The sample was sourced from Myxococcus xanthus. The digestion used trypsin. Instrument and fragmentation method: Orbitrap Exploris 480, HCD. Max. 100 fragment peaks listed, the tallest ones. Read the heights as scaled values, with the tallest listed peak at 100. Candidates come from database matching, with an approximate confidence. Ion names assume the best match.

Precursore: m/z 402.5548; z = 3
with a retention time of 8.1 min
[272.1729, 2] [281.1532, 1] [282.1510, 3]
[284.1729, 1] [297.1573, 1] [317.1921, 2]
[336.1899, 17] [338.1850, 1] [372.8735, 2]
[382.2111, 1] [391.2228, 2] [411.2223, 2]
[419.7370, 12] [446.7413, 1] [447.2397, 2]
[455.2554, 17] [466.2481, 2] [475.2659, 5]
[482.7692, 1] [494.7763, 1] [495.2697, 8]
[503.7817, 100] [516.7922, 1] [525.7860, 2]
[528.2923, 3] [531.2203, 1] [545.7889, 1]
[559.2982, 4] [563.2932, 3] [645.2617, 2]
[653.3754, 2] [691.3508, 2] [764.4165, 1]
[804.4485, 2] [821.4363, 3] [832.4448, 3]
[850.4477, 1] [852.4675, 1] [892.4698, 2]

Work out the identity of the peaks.
ion	m/z
y3 +AAR	317.19
y5 +PN	528.29
y7++ +PR	391.22
y8++ +G	419.74
y9++ +A	455.26
y10++ +P	503.78
y10+++	336.19
b3 +AQP	297.16
y7-NH3	764.42
y8-NH3	821.44
y8-NH3++	411.22
y9-NH3	892.47
y9-NH3++	446.74
y10-NH3++	495.27
y11-NH3++	559.30

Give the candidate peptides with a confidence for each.
AQPAGPRPNAAR
Probability: 0.99